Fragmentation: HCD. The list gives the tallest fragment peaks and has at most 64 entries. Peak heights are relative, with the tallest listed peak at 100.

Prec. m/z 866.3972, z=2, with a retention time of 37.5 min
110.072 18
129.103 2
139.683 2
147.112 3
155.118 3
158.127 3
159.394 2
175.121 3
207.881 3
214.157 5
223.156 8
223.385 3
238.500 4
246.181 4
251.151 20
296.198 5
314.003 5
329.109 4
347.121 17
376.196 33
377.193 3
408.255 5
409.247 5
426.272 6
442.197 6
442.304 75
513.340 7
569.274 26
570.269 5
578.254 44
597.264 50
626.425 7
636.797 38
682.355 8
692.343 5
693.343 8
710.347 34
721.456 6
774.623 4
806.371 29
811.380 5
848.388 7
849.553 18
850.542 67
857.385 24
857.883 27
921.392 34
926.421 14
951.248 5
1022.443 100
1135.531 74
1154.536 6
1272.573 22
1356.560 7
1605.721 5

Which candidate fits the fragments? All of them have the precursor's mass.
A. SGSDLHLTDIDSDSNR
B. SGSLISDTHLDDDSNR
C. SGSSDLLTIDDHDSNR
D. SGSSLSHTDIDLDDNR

A, i.e. SGSDLHLTDIDSDSNR.

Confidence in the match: 0.99
What each peak is:
- y1, 175.121
- y3, 376.196
- y5, 578.254
- y7, 806.371
- y8, 921.392
- y9, 1022.443
- y10, 1135.531
- y11, 1272.573
- y11^2, 636.797
- y12^2, 693.343
- b4, 347.121
- b6, 597.264
- b7, 710.347
- b9, 926.421
- b11, 1154.536
- b4-H2O, 329.109
- b5-H2O, 442.197
- b7-H2O, 692.343
- a7, 682.355
- p-H2O^2, 857.385
- p-NH3^2, 857.883
- internal LH-CO, 223.156
- internal LH, 251.151
- Imm-H, 110.072